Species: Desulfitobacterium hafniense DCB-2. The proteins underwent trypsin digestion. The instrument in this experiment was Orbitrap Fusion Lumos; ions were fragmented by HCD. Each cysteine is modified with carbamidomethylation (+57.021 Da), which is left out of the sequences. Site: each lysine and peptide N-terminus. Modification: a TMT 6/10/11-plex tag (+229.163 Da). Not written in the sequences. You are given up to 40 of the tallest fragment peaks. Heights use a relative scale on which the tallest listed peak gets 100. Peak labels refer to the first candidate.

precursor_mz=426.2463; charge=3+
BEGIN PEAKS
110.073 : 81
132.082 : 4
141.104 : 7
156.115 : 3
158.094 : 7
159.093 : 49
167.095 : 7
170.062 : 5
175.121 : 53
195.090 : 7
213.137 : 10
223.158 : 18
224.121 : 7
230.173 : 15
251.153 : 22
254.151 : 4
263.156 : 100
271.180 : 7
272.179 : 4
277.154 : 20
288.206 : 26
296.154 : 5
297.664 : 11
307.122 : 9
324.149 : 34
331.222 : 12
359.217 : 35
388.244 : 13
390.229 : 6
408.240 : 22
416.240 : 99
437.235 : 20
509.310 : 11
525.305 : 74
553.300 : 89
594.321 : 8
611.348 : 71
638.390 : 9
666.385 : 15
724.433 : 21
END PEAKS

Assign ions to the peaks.
110.073,imm H
158.094,y1-NH3
159.093,imm W
167.095,internal GH-CO
175.121,y1
195.090,internal GH
213.137,y3²⁺
223.158,internal HL-CO
230.173,tag ion
251.153,internal HL
271.180,y2-NH3
277.154,b3²⁺
288.206,y2
296.154,internal WH-CO
297.664,y4-NH3²⁺
324.149,internal WH
331.222,a1
359.217,b1
388.244,a2
408.240,y3-NH3
416.240,b2
437.235,internal HLW
525.305,a3
553.300,b3
594.321,y4-NH3
611.348,y4
638.390,a4
666.385,b4
724.433,y5

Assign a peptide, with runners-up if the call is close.
1. EGHLWHLR (prob. 99%)